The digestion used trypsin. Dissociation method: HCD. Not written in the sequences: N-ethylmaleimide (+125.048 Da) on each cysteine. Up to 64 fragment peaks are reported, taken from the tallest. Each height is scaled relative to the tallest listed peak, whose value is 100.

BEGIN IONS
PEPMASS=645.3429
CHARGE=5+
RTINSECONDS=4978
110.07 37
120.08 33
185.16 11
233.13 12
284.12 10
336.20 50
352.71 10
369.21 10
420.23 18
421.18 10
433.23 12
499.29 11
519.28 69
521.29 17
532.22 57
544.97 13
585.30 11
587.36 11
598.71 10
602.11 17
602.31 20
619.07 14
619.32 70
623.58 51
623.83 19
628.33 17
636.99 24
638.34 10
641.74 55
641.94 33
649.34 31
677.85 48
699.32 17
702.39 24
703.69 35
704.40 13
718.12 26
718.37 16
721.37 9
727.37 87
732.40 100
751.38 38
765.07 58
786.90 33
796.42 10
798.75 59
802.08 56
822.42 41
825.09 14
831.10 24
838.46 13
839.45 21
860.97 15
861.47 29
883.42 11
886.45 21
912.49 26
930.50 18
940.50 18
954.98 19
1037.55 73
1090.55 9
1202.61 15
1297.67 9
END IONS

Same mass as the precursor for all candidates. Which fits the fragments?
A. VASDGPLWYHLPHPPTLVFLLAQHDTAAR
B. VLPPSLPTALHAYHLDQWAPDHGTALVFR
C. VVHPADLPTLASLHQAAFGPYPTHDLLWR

C, sequence VVHPADLPTLASLHQAAFGPYPTHDLLWR. A count of matched b and y ions gives 0 for A, 0 for B and 28 for C.

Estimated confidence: 99%
Annotated peaks:
732.40: b7
727.37: y19+++
1037.55: y8
619.32: b6
519.28: y8++
798.75: y21+++
765.07: y20+++
641.74: parent-H2O^5
336.20: b3
677.85: y11++
822.42: y14++
751.38: y12++
110.07: imm. H
703.69: y18+++
786.90: y13++
120.08: imm. F
641.94: parent-NH3^5
649.34: y10++
861.47: b17++
912.49: b9-H2O
702.39: y5
636.99: y16+++
831.10: y22+++
886.45: y15++
839.45: y6
954.98: y16++
420.23: y6++
930.50: b9
940.50: y7
704.40: a7
433.23: y10+++
587.36: y4
421.18: internal HPAD
284.12: internal PAD
1297.67: y10
1090.55: y19++